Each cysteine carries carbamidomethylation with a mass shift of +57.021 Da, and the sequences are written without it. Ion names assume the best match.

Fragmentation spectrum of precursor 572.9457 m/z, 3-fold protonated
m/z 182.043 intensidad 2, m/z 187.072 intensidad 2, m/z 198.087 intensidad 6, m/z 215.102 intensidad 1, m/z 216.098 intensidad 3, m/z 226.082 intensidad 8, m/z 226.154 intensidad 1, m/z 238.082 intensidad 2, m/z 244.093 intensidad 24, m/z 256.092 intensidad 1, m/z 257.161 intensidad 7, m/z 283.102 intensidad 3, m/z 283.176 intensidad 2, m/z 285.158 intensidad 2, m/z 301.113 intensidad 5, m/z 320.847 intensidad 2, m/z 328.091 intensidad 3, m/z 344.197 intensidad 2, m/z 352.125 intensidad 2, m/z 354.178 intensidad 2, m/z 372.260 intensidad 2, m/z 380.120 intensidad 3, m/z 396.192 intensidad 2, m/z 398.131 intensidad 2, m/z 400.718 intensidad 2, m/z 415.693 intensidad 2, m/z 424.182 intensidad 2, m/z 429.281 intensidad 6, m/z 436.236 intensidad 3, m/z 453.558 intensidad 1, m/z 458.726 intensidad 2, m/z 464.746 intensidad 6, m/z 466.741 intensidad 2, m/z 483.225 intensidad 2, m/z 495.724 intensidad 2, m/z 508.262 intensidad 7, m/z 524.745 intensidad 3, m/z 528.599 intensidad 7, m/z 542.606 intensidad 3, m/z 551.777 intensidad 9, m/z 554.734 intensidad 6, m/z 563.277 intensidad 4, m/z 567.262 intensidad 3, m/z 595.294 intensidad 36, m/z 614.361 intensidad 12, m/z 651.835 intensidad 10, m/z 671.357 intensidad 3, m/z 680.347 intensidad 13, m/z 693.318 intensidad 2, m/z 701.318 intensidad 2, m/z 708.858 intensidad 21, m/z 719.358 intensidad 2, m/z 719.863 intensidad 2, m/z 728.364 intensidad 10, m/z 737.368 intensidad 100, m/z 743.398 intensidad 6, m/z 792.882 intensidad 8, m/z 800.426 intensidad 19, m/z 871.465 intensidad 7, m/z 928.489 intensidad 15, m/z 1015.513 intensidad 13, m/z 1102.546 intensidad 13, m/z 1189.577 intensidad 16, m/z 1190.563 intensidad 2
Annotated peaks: [(372.260, "y3"), (429.281, "y4"), (614.361, "y6"), (743.398, "y7"), (800.426, "y8"), (400.718, "y8++"), (871.465, "y9"), (436.236, "y9++"), (928.489, "y10"), (464.746, "y10++"), (1015.513, "y11"), (508.262, "y11++"), (1102.546, "y12"), (551.777, "y12++"), (1189.577, "y13"), (595.294, "y13++"), (651.835, "y14++"), (680.347, "y15++"), (708.858, "y16++"), (737.368, "y17++"), (244.093, "b2"), (301.113, "b3"), (728.364, "y17-H2O++"), (792.882, "y18-NH3++"), (226.082, "b2-H2O"), (283.102, "b3-H2O"), (398.131, "b5-NH3"), (216.098, "a2"), (567.262, "parent-NH3+++"), (187.072, "int GE"), (226.154, "int PK"), (283.176, "int GPK")]
Peptide call: N(deam)QGGGLSSSGAGEGQGPKK (0.50) / NQ(deam)GGGLSSSGAGEGQGPKK (0.45)
From protein: Bifunctional glutamate/proline--tRNA ligase (EPRS1, P07814); Position in protein: 992-1010; Observed mass: 1715.815 Da

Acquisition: The sample comes from Homo sapiens. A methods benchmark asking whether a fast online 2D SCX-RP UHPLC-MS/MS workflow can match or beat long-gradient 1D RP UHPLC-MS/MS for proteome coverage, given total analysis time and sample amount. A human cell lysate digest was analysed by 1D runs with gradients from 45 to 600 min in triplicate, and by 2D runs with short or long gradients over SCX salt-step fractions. Sample details: run type: fraction series; material: cell lysate tryptic digest; method: 2D SCX-RP UHPLC-MS/MS, long gradients; fraction: SCX 20 mM salt step. Digestion protease: trypsin. The fragmentation method was HCD.